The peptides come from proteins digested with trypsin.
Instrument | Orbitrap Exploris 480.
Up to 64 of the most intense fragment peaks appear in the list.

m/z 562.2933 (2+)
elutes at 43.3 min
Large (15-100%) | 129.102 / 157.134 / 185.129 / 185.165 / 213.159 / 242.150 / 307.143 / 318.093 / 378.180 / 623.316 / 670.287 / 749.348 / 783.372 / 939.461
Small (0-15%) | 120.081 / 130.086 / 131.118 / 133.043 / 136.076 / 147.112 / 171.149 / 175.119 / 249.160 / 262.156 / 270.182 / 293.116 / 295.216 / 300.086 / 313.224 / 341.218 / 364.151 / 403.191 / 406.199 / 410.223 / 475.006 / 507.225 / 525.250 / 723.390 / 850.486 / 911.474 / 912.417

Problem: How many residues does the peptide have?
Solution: Length: 10 residues.

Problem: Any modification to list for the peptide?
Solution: Modified: yes (carbamidomethylation on C9).

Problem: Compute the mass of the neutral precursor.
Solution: A neutral mass of 1122.572 Da follows from (m/z − 1.00728) × 2.

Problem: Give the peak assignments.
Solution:
147.112 y1 +K
307.143 y2 +C[Carbamidomethyl]
378.180 y3 +A
507.225 y4 +E
670.287 y5 +Y
783.372 y6 +I
939.461 y8 +GV
185.129 b2 +AI
242.150 b3 +G
341.218 b4 +V
129.102 y1-H2O
130.086 y1-NH3
157.134 a2
313.224 a4
185.165 internal VI-CO
213.159 internal VI
270.182 internal IGV
364.151 internal YEA
406.199 internal IYE
133.043 imm. C(cam)
136.076 imm. Y

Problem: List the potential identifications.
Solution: AIGVIYEAC[Carbamidomethyl]K - 0.99

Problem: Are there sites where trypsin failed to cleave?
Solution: Zero.

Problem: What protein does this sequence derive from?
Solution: 2,3-bisphosphoglycerate-independent phosphoglycerate mutase (AO090005001300, Q2UQD0, Aspergillus oryzae), residues 429 to 438.

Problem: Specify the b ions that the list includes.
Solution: b2, b3 and b4.

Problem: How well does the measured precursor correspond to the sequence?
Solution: A theoretical m/z of 562.2944 puts the error at -2.0 ppm.